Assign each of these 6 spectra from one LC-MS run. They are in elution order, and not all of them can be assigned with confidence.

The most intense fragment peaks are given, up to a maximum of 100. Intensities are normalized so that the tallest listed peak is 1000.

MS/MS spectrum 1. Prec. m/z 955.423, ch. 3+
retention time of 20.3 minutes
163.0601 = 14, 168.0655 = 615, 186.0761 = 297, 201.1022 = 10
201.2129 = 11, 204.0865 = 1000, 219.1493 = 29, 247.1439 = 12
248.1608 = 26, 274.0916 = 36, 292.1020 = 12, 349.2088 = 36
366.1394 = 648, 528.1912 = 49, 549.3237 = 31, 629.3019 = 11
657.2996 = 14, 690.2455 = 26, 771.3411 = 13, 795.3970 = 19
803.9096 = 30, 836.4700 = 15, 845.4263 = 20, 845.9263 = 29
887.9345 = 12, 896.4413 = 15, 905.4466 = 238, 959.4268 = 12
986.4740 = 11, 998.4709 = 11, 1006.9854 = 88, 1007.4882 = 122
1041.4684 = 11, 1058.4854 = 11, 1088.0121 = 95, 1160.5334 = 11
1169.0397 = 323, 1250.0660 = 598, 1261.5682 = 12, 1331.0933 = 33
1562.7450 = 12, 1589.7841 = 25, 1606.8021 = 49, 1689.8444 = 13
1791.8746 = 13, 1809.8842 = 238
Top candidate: FVEGSHNSTVSLTTK with an N-glycan of about 1257 Da, composition not settled
ID confidence: 0.90
Next best: none
Interpreted peaks: y2 (248.16); y3 (349.21); y5 (549.32); y8 (836.47); b2 (247.14); b6 (657.30); b7 (771.34); b9 (959.43); b10 (1058.49); b10-NH3 (1041.47); a2 (219.15); a6 (629.30); HexNAc-2H2O (168.07); HexNAc-H2O (186.08); HexNAc (204.09); HexHexNAc (366.14); Hex2HexNAc (528.19); Y0++ (803.91); Y1++ (905.45); Y2++ (1006.99); Y3++ (1088.01); Y4++ (1169.04); Y5++ (1250.07); Y0 (1606.80); Y1 (1809.88); Y2++ isotope (1007.49)

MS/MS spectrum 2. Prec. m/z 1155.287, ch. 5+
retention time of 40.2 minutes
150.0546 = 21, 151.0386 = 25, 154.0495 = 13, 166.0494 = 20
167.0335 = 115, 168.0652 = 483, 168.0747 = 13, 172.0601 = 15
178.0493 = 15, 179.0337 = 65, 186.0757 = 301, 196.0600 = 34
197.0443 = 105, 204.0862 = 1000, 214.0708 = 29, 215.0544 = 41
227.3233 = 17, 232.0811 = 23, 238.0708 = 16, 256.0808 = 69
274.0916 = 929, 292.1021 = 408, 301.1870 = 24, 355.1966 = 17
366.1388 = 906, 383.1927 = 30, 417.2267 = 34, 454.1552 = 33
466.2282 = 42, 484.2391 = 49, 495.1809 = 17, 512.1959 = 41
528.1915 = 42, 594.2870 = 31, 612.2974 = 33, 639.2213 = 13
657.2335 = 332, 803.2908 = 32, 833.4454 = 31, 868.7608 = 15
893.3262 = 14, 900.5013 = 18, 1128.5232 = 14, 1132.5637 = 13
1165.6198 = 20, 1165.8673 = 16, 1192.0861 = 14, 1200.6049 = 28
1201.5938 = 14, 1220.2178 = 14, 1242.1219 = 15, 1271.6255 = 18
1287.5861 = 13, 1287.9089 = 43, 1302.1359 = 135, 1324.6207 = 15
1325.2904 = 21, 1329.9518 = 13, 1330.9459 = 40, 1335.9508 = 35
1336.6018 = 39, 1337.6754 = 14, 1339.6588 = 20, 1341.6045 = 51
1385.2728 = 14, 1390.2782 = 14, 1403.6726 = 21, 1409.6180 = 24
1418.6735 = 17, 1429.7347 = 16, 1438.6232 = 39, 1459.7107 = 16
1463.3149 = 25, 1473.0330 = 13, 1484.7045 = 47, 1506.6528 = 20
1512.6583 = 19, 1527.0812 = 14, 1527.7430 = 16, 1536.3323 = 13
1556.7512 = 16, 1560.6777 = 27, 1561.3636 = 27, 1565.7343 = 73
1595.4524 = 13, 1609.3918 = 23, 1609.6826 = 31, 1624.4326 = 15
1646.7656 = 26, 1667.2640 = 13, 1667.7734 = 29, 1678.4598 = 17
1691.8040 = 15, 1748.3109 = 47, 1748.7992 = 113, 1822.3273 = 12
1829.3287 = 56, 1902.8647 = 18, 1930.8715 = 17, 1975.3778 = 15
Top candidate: unassigned

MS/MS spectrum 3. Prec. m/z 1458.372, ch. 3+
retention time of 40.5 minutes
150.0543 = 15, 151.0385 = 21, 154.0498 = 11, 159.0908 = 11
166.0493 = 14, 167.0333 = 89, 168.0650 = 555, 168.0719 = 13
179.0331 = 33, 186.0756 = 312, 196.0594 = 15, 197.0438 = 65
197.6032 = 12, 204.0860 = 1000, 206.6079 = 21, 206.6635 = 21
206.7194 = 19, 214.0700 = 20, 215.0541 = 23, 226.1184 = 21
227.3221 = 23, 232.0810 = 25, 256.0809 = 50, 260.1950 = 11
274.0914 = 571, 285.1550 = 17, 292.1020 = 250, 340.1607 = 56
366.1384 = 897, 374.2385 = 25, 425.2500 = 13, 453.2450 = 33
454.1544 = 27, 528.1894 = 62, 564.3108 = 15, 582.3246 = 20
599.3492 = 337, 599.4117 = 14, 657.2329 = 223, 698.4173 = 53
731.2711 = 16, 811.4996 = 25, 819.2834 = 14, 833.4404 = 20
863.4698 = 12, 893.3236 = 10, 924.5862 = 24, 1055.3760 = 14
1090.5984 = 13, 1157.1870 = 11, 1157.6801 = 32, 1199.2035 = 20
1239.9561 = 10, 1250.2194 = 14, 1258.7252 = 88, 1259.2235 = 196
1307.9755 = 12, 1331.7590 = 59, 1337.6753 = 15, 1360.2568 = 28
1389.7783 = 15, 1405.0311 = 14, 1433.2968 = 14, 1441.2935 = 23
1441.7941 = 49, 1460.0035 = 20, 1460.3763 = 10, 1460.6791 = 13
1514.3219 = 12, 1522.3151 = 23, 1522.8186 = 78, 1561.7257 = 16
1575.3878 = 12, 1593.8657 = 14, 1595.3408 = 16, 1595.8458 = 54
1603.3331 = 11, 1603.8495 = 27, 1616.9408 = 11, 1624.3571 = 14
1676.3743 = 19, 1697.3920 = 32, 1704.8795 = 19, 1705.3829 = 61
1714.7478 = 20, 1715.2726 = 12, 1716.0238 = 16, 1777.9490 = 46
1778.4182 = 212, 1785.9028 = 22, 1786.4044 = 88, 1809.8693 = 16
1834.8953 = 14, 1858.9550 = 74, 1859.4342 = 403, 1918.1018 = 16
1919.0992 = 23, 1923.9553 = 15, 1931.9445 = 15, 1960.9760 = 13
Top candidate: VGQLQLSHN(HexNAc4Hex5Fuc1NeuAc1)LSLVILVPQNLK
ID confidence: 0.90
Next best: none
Share of listed intensity explained: 71%
Residues the ladder does not order: V1-Q3, L4-H8, N9-L10, S11-V13, P17-Q18, L20-K21
Interpreted peaks: y2 (260.20); y3 (374.24); y5 (599.35); y6 (698.42); y7 (811.50); y8 (924.59); b3 (285.16); b8 (863.47); b10 (1090.60); b13 (1389.78); y5-NH3 (582.32); HexNAc-2H2O (168.07); HexNAc-H2O (186.08); HexNAc (204.09); NeuAc-H2O (274.09); NeuAc (292.10); HexHexNAc (366.14); Hex2HexNAc (528.19); HexHexNAcNeuAc (657.23); Y0++ (1157.19); Y1++ (1258.73); Y1+Fuc++ (1331.76); Y2++ (1360.26); Y2+Fuc++ (1433.30); Y3++ (1441.29); Y4++ (1522.32); Y5++ (1603.33); internal PQ (226.12); internal PQN (340.16); internal PQNL (453.25); Y1++ isotope (1259.22); Y3++ isotope (1441.79); Y4++ isotope (1522.82)

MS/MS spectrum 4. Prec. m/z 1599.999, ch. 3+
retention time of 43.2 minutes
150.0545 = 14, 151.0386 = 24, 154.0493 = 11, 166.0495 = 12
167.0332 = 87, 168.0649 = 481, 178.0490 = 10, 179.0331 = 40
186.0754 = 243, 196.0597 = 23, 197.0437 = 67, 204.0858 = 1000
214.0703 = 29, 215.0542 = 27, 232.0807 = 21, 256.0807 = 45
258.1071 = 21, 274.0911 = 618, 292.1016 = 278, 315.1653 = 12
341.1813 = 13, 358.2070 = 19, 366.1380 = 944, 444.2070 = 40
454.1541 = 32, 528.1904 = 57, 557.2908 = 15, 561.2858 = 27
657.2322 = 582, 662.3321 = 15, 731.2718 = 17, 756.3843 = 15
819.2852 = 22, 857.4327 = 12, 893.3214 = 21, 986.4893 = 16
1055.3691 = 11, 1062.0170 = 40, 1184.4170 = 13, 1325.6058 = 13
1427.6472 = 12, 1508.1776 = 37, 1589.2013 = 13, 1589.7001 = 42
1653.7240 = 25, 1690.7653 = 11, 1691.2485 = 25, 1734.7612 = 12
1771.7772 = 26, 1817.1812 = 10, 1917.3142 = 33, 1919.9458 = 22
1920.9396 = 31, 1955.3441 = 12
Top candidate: SVQEIQATFFYFTPNK carrying about 2878 Da of N-glycan of unsettled composition
ID confidence: 0.90
Next best: none
Interpreted peaks: y3 (358.21); b3 (315.17); b4 (444.21); b5 (557.29); b7 (756.38); b8 (857.43); y3-NH3 (341.18); b9-H2O (986.49); HexNAc-2H2O (168.06); HexNAc-H2O (186.08); HexNAc (204.09); NeuAc-H2O (274.09); NeuAc (292.10); HexHexNAc (366.14); Hex2HexNAc (528.19); HexHexNAcNeuAc (657.23); Y1++ (1062.02); Y4++ (1325.61); Y0 (1919.95); internal QE (258.11); Y0 isotope (1920.94)

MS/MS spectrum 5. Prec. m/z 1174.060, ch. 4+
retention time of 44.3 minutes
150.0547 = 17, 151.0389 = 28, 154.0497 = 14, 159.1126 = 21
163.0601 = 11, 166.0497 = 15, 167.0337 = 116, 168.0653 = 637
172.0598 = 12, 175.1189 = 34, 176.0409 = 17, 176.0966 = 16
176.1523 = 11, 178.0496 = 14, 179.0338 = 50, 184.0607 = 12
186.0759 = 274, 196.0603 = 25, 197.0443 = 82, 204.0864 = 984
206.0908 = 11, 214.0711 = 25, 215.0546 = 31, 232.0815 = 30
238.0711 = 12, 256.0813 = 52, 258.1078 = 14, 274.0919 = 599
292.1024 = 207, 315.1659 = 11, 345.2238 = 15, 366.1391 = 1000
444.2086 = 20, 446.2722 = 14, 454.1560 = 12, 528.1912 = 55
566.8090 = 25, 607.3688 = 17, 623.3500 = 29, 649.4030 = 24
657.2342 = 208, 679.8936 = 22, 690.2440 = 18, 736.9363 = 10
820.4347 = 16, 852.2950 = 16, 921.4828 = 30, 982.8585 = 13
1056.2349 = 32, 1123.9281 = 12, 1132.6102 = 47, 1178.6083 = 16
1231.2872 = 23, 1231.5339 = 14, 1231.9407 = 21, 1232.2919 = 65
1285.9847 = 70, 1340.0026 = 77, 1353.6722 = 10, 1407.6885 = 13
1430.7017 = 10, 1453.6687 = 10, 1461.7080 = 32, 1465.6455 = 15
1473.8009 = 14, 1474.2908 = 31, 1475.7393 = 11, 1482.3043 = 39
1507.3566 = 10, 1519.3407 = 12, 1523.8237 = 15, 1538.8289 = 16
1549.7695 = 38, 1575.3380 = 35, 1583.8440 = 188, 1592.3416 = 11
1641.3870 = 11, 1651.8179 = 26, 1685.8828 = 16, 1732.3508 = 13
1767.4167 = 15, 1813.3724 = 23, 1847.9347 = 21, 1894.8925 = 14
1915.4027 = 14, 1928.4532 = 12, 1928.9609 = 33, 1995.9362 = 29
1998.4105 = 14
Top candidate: LSLHRPALEDLLLGSEANLTC(cam)TLTGLR plus an N-glycan near 1728 Da; its composition is open, taking the precursor as the M+2 isotope peak
ID confidence: 0.90
Next best: none
Interpreted peaks: y1 (175.12); y3 (345.22); y4 (446.27); y7 (820.43); y8 (921.48); b5 (607.37); b10 (1132.61); b10++ (566.81); b11++ (623.35); b12++ (679.89); HexNAc-2H2O (168.07); HexNAc-H2O (186.08); HexNAc (204.09); HexHexNAc (366.14); Hex2HexNAc (528.19); Y1+++ (1056.23); Y2+++ (1123.93); Y5+++ (1285.98); Y0++ (1482.30); Y1++ (1583.84); Y5++ (1928.45); Y5++ isotope (1928.96)

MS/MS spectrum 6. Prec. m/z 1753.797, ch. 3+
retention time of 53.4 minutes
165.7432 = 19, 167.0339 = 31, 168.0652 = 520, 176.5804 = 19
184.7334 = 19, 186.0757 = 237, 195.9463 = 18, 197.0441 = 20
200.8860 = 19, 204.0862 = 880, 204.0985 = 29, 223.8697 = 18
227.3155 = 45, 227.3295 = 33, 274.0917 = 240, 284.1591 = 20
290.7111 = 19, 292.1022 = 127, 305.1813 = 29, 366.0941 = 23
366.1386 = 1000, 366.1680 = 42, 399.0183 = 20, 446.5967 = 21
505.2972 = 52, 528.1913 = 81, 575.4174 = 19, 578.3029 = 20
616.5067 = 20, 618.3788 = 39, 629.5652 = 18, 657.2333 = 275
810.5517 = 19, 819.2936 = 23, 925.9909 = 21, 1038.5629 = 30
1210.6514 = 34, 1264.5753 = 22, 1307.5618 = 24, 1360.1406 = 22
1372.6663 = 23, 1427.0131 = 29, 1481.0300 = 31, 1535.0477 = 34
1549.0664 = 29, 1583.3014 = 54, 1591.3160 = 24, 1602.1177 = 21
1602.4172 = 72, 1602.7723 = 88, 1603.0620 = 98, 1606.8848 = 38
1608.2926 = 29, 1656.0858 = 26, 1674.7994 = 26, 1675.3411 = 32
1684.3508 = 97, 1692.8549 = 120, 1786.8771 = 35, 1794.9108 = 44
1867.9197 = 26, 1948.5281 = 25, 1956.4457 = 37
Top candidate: QLAHQSN(HexNAc4Hex6NeuAc1)STNIFFSPVSIATAFAMLSLGTK with an M+2 precursor
ID confidence: 0.90
Next best: none
Share of listed intensity explained: 73%
Residues the ladder does not order: Q1-Q5, S6-S14, P15-I18, A19-T20, A21-M24, S26-L27, G28-K30
Interpreted peaks: y3 (305.18); y5 (505.30); y6 (618.38); y10 (1038.56); y12 (1210.65); y16 (1606.88); b5 (578.30); HexNAc-2H2O (168.07); HexNAc-H2O (186.08); HexNAc (204.09); NeuAc-H2O (274.09); NeuAc (292.10); HexHexNAc (366.14); Hex2HexNAc (528.19); HexHexNAcNeuAc (657.23); Y0++ (1591.32); Y1++ (1692.85); Y4++ (1956.45); internal SPV (284.16)

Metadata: Experimental condition: material: plasma. Proteolysis: trypsin. Fragmentation technique: HCD.